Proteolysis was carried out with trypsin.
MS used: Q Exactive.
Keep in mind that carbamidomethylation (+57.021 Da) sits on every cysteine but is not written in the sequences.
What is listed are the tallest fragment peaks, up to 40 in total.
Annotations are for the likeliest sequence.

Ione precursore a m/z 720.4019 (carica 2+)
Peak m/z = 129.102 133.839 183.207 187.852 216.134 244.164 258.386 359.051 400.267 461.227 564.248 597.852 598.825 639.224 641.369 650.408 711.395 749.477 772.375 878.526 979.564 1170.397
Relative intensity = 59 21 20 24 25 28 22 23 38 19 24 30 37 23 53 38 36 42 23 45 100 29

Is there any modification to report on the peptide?
No.

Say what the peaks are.
y2 +PK 244.164
y3 +R 400.267
y5 +HI 650.408
y6 +V 749.477
y7 +E 878.526
y8 +T 979.564
y10²⁺ +SK 597.852
y11²⁺ +S 641.369
b5 461.227
b11²⁺ 598.825
y1-H2O 129.102
b8-H2O 772.375
precursor-H2O²⁺ 711.395
int SK 216.134

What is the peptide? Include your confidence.
SASSKTEVHIRPK, 0.99

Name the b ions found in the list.
b5 and b11.

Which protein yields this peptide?
Cytosol aminopeptidase (LAP3, P28838, Homo sapiens), residues 225 to 237.

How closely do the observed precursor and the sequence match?
Since the calculated m/z is 720.4019, the error works out to 0.0 ppm.

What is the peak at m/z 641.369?
m/z 641.369, ion y11²⁺, the last 11 residues (SSKTEVHIRPK), charge 2+.